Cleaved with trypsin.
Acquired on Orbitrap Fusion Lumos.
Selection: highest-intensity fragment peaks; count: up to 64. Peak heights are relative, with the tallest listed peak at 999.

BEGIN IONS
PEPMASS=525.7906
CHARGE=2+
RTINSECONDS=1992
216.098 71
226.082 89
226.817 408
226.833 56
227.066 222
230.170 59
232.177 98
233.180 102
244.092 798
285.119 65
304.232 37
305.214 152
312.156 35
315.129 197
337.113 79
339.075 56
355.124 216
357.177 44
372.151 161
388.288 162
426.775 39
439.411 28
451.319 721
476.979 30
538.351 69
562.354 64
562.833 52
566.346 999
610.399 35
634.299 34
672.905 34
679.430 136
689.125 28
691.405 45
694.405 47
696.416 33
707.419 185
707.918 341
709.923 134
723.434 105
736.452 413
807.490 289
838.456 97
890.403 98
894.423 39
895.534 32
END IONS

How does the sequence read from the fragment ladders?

The neutral mass calculated from the precursor m/z 525.7906 and charge 2+ is 1049.567 Da.

With water plus a proton (19.018) as the starting point, the y ladder from the C-terminus reads:
y1 451.319: +432.301 = K(+304.21)
y2 566.346: +115.027 = D
y3 679.430: +113.084 = L/I
y4 736.452: +57.022 = G
y5 807.490: +71.038 = A
MH+ exceeds the last y ion by 243.08, corresponding to a mass that would fit D + Q, or E + N, or G + W

Stepping through the b ions from the N-terminus, beginning from a proton (1.007):
b2 244.092: +243.085 = a mass that would fit D + Q, or E + N, or G + W
b3 315.129: +71.037 = A
b4 372.151: +57.022 = G
From: last b ion; to: whole peptide (MH+ - H2O); difference: 660.41 = an unresolved gap

Combined: [243.085 Da]AGLDK[TMTpro]. These steps give only the mass of each gap. Read L as L or I.

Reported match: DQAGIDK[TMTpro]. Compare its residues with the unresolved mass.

- DQ: calculated 243.086, observed 243.085
Calculated mass 1049.568 Da; observed 1049.567 Da.

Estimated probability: 0.98
Fragment matches:
| m/z | ion |
|---|---|
| 451.32 | y1 |
| 566.35 | y2 |
| 679.43 | y3 |
| 736.45 | y4 |
| 807.49 | y5 |
| 244.09 | b2 |
| 315.13 | b3 |
| 372.15 | b4 |
| 226.08 | b2-H2O |
| 227.07 | b2-NH3 |
| 355.12 | b4-NH3 |
| 216.10 | a2 |
| 357.18 | int(AGID) |
| 305.21 | intact tag |